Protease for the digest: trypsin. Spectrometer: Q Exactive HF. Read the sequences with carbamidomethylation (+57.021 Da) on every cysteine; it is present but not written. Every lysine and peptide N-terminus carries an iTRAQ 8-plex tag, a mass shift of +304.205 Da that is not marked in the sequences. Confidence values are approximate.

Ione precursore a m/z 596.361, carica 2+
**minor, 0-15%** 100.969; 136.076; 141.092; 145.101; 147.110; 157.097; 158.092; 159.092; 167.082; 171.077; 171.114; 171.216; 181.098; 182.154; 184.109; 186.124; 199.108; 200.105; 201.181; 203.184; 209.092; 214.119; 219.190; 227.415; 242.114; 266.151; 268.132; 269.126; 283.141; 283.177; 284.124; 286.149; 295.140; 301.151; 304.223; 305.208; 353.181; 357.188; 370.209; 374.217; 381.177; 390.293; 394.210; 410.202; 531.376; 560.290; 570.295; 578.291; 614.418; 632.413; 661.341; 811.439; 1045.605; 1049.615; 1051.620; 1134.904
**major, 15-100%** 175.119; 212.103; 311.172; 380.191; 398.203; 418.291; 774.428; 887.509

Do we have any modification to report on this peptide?
No reportable modification.

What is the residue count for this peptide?
Length: 7 residues.

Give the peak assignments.
158.09 -> y1-NH3 | 159.09 -> imm. W | 175.12 -> y1 | 286.15 -> y2-NH3 | 357.19 -> y3-NH3 | 374.22 -> y3 | 418.29 -> b1 | 531.38 -> b2 | 560.29 -> y4 | 614.42 -> b3-H2O | 661.34 -> y5 | 774.43 -> y6

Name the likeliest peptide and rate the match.
ILTWAQR
Match probability: 0.95

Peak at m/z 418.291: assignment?
Assignment for m/z 418.291: b1, i.e. the first residue (I), charge 1+.

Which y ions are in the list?
y1, y3, y4, y5 and y6.

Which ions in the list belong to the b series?
b1 and b2.

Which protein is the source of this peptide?
Signal transducer and activator of transcription (STAT2, A0A452ET77), residues 118 to 124 (not unique: other genes encoding it, 3).